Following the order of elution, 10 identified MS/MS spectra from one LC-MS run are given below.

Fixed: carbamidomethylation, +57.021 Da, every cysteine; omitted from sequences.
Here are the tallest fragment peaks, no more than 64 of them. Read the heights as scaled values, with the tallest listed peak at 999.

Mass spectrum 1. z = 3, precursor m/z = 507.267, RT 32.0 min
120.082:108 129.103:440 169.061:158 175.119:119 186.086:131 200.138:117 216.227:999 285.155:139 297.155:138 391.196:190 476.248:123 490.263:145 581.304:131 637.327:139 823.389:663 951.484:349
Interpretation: ANGVQVKGEFVTDR
Estimated probability: 0.99
Matched intensity: 59% | Protein: Glucosyltransferase-I (gtfB, P08987)
Fragment matches: 823.389 is y7 | 951.484 is y8 | 391.196 is y3 | 169.061 is b2-NH3 | 490.263 is y4 | 285.155 is int. GVQ | 637.327 is y5 | 186.086 is b2 | 581.304 is y10-NH3(2+) | 476.248 is y8(2+) | 175.119 is y1 | 120.082 is imm F

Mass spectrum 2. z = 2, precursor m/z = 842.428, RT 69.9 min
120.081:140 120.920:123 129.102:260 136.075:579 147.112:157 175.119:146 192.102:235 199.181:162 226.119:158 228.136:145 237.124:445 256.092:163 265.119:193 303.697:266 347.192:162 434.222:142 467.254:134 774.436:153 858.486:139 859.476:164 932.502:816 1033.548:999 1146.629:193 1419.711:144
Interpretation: YTGTDLTGTLNLSAEK
Estimated probability: 0.99
Matched intensity: 68% | Protein: Osmoprotectant ABC transporter substrate-binding protein (IGS65_007395, A0AAX1K1X3)
Fragment matches: 1033.548 is y10 | 932.502 is y9 | 136.075 is imm Y | 237.124 is a2 | 129.102 is y1-H2O | 265.119 is b2 | 1146.629 is y11 | 347.192 is y3 | 147.112 is y1 | 774.436 is y7 | 1419.711 is y14 | 434.222 is y4

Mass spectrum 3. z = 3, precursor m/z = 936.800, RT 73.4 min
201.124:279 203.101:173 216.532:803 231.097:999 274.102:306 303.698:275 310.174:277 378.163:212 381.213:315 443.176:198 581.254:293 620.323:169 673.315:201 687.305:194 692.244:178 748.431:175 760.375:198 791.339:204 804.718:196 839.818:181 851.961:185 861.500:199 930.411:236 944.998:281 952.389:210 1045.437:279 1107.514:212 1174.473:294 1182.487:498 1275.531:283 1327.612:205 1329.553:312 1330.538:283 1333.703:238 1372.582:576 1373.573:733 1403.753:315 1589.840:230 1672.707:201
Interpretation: SGETEDSTIADISVATNAGQIKTGSLSR
Estimated probability: 0.90
Matched intensity: 16% | Protein: Enolase (eno, Q8DTS9)
Fragment matches: 1403.753 is y14 | 274.102 is b3 | 944.998 is y19(2+) | 1589.840 is y16 | 861.500 is y8 | 851.961 is y17(2+) | 748.431 is y7 | 620.323 is y6

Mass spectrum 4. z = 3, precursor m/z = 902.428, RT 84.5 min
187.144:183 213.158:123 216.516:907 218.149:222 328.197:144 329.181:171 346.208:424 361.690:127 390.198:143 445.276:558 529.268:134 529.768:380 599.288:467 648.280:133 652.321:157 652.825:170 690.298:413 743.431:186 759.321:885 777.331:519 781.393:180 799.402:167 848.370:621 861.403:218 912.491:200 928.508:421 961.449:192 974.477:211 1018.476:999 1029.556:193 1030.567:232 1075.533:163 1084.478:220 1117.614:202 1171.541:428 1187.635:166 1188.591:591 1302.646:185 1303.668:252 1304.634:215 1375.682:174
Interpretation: SFGHAVSILSDGGTGMGLGLASGQDNEK
Estimated probability: 0.90
Matched intensity: 47% | Protein: LPXTG cell wall anchor domain-containing protein (IGS65_002790, A0AAX1K404)
Fragment matches: 1018.476 is y10 | 759.321 is y7-H2O | 848.370 is y8 | 1188.591 is y12 | 777.331 is y7 | 599.288 is b6 | 1171.541 is y12-NH3 | 690.298 is y6 | 912.491 is b9 | 961.449 is y9 | 781.393 is b8-H2O | 329.181 is int. GLAS | 799.402 is b8 | 390.198 is y3
Likely interfering peptide: VIPDAPHETLLTLDASTGQNALVQAK (3+), giving 213.158 is b2 | 218.149 is y2 | 346.208 is y3 | 445.276 is y4 | 1029.556 is y10 | 1187.635 is y12

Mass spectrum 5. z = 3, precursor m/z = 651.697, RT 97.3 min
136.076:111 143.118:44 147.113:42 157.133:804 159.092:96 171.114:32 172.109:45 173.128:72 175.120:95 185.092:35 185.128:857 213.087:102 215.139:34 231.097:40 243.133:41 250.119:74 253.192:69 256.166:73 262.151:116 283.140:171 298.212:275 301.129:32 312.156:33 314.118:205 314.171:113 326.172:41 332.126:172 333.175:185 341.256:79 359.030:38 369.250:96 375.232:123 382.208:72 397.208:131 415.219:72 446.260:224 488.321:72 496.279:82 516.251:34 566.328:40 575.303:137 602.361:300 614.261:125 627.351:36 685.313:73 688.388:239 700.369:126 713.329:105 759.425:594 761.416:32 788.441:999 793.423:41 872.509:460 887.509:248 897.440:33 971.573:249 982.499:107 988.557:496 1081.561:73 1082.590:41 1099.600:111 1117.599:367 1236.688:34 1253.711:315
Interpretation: LALAPSM[Oxidation]PGQVIALELGEK
Estimated probability: 0.99
Matched intensity: 57% | Protein: TIGR00266 family protein (IGS65_006225, A0AAX1K0N3)
Fragment matches: 185.128 is b2 | 157.133 is a2 | 759.425 is y7 | 872.509 is y8 | 1253.711 is y12 | 298.212 is b3 | 971.573 is y9 | 688.388 is y6 | 446.260 is y4 | 314.118 is int. PSM[Oxidation]-H2O | 333.175 is y3 | 332.126 is int. PSM[Oxidation] | 283.140 is int. PGQ | 575.303 is y5 | 700.369 is b7 | 614.261 is int. PSM[Oxidation]PGQ | 982.499 is b10 | 369.250 is b4 | 341.256 is a4 | 1081.561 is b11 | 256.166 is int. ALA | 382.208 is int. PGQV | 143.118 is int. LG-CO | 147.113 is y1 | 243.133 is int. LE | 566.328 is int. PGQVIA | 185.092 is int. PS | 215.139 is int. LE-CO | 1236.688 is y12-NH3 | 171.114 is int. LG
Likely interfering peptide: ALETVWNIISR (2+), giving 175.120 is y1 | 262.151 is y2 | 314.171 is b3 | 375.232 is y3 | 415.219 is b4 | 488.321 is y4 | 602.361 is y5 | 788.441 is y6 | 887.509 is y7 | 988.557 is y8 | 1117.599 is y9

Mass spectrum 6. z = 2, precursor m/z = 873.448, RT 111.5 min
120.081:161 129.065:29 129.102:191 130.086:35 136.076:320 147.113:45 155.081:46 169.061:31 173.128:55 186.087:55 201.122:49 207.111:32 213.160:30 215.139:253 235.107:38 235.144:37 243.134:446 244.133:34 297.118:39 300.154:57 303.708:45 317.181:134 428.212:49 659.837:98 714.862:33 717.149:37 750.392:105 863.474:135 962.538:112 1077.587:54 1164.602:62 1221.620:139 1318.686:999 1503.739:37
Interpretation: IEGQPGSDVLSMMLLR
Estimated probability: 0.99
Matched intensity: 70% | Protein: Ribonuclease R (vacB, Q8CWW9)
Fragment matches: 1318.686 is y12 | 243.134 is b2 | 215.139 is a2 | 1221.620 is y11 | 863.474 is y7 | 962.538 is y8 | 750.392 is y6 | 659.837 is y12(2+) | 1164.602 is y10 | 300.154 is b3 | 186.087 is int. GQ | 173.128 is int. LS-CO | 1077.587 is y9 | 428.212 is b4 | 201.122 is int. LS | 155.081 is int. PG | 1503.739 is y14 | 714.862 is y13-H2O(2+) | 213.160 is int. VL

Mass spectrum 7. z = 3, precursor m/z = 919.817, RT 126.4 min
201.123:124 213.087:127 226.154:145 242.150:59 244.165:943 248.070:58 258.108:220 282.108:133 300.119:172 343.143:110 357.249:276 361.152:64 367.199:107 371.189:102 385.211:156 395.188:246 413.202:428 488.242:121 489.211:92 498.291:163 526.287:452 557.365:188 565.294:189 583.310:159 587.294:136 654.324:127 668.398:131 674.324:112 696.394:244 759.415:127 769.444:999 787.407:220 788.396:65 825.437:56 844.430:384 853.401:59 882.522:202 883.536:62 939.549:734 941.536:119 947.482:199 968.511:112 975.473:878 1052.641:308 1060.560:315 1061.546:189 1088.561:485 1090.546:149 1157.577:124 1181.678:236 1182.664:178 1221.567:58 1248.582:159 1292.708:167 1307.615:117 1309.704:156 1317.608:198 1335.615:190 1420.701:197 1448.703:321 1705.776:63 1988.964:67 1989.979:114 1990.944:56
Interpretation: IRGMESLGMICSLQELGLPDSIIPK
Estimated probability: 0.99
Matched intensity: 80% | Protein: Phenylalanine--tRNA ligase beta subunit (pheT, Q8CWX2)
Fragment matches: 769.444 is y7 | 244.165 is y2 | 975.473 is b9 | 939.549 is y9 | 1088.561 is b10 | 526.287 is int. PDSII | 413.202 is int. LPDS | 844.430 is b8 | 1448.703 is b13 | 1060.560 is a10 | 1052.641 is y10 | 357.249 is y3 | 1181.678 is y11 | 258.108 is int. QE | 787.407 is b7 | 882.522 is y8 | 947.482 is a9 | 1317.608 is b12-H2O | 1420.701 is a13 | 1335.615 is b12 | 557.365 is y5 | 300.119 is int. PDS | 1292.708 is y12-NH3 | 1248.582 is b11 | 385.211 is b7-H2O(2+) | 226.154 is y2-H2O | 587.294 is b5 | 282.108 is int. PDS-H2O | 213.087 is int. PD | 759.415 is a7 | 201.123 is int. SL | 488.242 is b9(2+) | 1307.615 is a12 | 1989.979 is b18 isotope | 674.324 is b6 | 343.143 is int. ICS-H2O | 371.189 is int. LQE | 489.211 is int. CSLQ | 1988.964 is b18 | 361.152 is int. ICS | 1705.776 is b15 | 853.401 is b15(2+) | 242.150 is int. LQ | 248.070 is int. CS

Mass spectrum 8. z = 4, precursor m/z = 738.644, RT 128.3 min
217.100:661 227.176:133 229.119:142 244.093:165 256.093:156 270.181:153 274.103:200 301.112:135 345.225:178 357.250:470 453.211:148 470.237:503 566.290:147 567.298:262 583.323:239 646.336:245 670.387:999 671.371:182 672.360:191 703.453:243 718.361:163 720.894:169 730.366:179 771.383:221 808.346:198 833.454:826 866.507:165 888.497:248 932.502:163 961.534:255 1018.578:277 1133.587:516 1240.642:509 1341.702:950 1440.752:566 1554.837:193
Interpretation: GAQNVIISMAGDGALLVTSDATYFAKPIK
Estimated probability: 0.90
Matched intensity: 44%
Fragment matches: 1341.702 is y12 | 1440.752 is y13 | 1240.642 is y11 | 470.237 is b5 | 357.250 is y3 | 703.453 is y6 | 583.323 is b6 | 274.103 is int. SDA | 720.894 is y13(2+) | 244.093 is int. AGD | 866.507 is y7 | 256.093 is int. SDA-H2O | 270.181 is y5-NH3(2+) | 453.211 is b5-NH3 | 566.290 is b6-NH3 | 301.112 is int. AGDG

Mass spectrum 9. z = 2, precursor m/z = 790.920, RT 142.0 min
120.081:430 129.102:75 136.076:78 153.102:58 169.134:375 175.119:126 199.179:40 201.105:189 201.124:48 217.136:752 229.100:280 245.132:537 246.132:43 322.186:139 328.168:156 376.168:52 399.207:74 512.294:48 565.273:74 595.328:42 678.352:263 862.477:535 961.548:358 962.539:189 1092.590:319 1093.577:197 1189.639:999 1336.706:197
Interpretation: IMFPMVALLNEFR
Estimated probability: 0.99
Matched intensity: 83% | Protein: Phosphoenolpyruvate-protein phosphotransferase (ptsI, P45595)
Fragment matches: 1189.639 is y10 | 217.136 is a2 | 245.132 is b2 | 862.477 is y7 | 120.081 is imm F | 961.548 is y8 | 1092.590 is y9 | 229.100 is int. PM | 678.352 is y5 | 1336.706 is y11 | 201.105 is int. PM-CO | 328.168 is int. PMV | 322.186 is y2 | 175.119 is y1 | 565.273 is y4 | 399.207 is int. PMVA | 376.168 is int. MFP | 595.328 is y10(2+)

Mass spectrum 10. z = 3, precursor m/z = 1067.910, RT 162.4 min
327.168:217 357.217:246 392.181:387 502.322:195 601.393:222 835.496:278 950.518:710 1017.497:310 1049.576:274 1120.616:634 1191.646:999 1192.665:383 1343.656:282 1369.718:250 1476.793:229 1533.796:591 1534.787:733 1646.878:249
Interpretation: GIVSPANYNTPTQIVIGGEVAAVDYAVELLK
Estimated probability: 0.90
Matched intensity: 86% | Protein: Malonyl CoA-acyl carrier protein transacylase (fabD, Q8CWW8)
Fragment matches: 1191.646 is y11 | 1534.787 is y15 isotope | 950.518 is y8 | 1120.616 is y10 | 1533.796 is y15 | 1017.497 is b10 | 1343.656 is b13 | 835.496 is y7 | 1049.576 is y9 | 1646.878 is y16 | 357.217 is b4 | 1476.793 is y14 | 601.393 is y5 | 327.168 is int. PTQ | 502.322 is y4

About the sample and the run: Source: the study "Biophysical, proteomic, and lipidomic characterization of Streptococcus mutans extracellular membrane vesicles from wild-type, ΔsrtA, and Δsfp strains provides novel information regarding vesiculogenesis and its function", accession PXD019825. Sample from Streptococcus mutans serotype C. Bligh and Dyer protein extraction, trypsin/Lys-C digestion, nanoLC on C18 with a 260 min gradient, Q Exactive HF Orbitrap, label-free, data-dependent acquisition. Experimental condition: material: cytoplasmic membrane; medium: Terleckyj defined medium; genotype: srtA deletion. Protease for the digest: trypsin. MS used: Q Exactive HF.